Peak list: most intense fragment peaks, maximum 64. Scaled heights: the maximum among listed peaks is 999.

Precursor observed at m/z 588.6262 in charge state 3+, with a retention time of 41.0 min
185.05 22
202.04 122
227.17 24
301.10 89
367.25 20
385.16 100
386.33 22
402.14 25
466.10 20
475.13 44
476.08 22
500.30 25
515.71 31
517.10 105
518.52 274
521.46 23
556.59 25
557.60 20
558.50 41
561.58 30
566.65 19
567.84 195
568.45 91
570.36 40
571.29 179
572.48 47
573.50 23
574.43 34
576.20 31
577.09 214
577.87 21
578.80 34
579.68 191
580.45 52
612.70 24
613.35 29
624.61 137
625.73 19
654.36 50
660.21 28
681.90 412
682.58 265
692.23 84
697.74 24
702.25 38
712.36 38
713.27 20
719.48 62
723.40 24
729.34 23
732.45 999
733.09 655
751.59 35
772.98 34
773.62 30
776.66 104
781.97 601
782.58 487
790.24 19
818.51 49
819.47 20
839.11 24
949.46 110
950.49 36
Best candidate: SNVTDLVSQM[+15.9949]DPTGKR
Match confidence: 0.99
Modifications: oxidation on M10; Molecular formula: C71H122N22O28S; Calculated mass: 1762.8520 Da; Error: +2.7 ppm; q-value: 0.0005; Precursor neutral mass: 1762.857 Da
Marked peaks: 518.52 y9^2, 567.84 y10^2, 624.61 y11^2, 681.90 y12^2, 732.45 y13^2, 781.97 y14^2, 839.11 y15^2, 202.04 b2, 301.10 b3, 402.14 b4, 517.10 b5, 729.34 b7, 185.05 b2-17, 385.16 b4-17, 712.36 b7-17, 386.33 b4-17 13C, 713.27 b7-17 13C

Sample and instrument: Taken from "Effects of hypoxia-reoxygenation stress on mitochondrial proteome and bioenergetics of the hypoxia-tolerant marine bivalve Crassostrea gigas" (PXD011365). The biological material was derived from Magallana gigas. Conditions of this sample: material: gill mitochondria. Digestion of the proteins employed trypsin. Precursor fragmentation: CID. Fragment m/z values are accurate only to about 0.5.